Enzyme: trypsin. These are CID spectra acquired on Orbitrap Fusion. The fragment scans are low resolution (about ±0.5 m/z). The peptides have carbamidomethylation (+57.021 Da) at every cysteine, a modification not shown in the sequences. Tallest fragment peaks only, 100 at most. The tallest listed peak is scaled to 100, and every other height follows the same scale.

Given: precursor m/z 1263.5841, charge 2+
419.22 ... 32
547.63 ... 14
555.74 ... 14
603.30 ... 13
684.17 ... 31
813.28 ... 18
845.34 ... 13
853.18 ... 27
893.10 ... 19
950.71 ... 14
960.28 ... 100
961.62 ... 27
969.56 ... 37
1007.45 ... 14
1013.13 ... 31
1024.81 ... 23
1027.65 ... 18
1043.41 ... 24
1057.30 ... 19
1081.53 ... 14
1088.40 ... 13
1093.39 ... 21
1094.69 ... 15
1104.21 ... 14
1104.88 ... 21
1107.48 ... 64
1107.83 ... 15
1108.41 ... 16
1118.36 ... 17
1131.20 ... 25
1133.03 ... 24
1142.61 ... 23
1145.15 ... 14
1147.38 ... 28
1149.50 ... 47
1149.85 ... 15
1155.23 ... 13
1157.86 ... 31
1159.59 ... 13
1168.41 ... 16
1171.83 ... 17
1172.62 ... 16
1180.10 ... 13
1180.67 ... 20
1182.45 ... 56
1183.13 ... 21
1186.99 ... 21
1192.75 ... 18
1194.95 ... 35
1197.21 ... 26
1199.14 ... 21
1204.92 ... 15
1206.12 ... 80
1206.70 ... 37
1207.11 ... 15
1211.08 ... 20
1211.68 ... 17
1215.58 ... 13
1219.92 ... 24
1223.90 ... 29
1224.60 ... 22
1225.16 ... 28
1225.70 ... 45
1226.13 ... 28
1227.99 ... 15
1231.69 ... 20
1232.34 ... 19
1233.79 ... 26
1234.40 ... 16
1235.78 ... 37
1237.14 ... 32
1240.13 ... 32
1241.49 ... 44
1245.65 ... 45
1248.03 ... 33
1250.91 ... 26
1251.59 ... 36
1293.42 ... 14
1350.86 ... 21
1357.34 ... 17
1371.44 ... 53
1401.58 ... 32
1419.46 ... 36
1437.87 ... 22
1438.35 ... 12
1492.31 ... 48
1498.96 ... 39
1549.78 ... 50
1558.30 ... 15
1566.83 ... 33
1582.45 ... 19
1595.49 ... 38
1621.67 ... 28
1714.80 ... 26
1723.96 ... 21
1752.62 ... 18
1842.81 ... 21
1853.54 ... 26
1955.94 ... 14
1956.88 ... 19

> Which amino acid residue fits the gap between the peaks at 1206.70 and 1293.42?
The gap equals 86.72 and corresponds to serine (S), which has a residue mass of 87.03.

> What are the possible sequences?
AAAEEVLQNYSGSVM[Oxidation]PNSDQPFR, 99%

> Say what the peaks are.
419.22,y3
684.17,b7
845.34,y7-H2O
960.28,y8
1107.48,y9
1159.59,b11-NH3
1192.75,y21^2
1206.70,y10
1215.58,b12-H2O
1293.42,y11
1401.58,b14-H2O
1419.46,b14
1437.87,y13
1566.83,b15
1714.80,y15
1842.81,y16
1955.94,y17
1956.88,y17 13C